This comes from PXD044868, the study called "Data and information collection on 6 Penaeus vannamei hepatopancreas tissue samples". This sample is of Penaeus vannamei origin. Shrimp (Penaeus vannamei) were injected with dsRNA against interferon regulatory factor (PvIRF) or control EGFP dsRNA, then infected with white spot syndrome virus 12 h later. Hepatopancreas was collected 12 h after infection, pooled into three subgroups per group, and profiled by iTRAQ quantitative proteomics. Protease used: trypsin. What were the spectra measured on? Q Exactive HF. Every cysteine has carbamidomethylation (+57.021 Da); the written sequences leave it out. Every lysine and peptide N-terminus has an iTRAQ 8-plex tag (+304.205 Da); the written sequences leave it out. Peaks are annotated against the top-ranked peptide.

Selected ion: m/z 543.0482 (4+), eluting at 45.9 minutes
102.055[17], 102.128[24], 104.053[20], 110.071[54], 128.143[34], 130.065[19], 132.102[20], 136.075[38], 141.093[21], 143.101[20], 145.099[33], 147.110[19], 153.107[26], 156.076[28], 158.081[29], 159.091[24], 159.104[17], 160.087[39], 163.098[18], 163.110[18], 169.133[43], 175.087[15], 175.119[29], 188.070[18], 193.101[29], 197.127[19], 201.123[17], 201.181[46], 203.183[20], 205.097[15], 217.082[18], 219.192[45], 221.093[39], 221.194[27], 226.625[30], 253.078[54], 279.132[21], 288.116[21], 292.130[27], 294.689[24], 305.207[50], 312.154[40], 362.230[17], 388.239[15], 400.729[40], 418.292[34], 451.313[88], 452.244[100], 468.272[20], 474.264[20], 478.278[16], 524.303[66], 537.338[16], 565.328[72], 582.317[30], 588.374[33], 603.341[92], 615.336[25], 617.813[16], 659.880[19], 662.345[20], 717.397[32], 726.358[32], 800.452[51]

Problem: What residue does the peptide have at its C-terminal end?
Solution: K, lysine.

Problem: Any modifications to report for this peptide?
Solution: Yes (oxidation on M1).

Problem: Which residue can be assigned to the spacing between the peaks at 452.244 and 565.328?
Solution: The observed gap, 113.084, agrees with the residue mass of leucine or isoleucine (L/I), 113.084.

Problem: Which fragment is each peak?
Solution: 451.313 (y1), 588.374 (y2), 294.689 (y2 2+), 800.452 (y4), 400.729 (y4 2+), 474.264 (y5 2+), 617.813 (y8 2+), 452.244 (b1), 565.328 (b2), 537.338 (a2), 288.116 (internal SEA), 102.055 (imm(E)), 104.053 (imm(M)), 110.071 (imm(H))

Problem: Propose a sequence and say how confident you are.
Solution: M(+15.99)LISGLSEAFPDHK
Match probability: 0.99

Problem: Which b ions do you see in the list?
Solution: b1 and b2.

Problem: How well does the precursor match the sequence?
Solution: Referenced to the computed m/z of 543.0513, the error is -5.7 ppm.

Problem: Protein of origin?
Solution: Inositol-1-monophosphatase (C7M84_008321, A0A3R7M590), residues 54 to 67.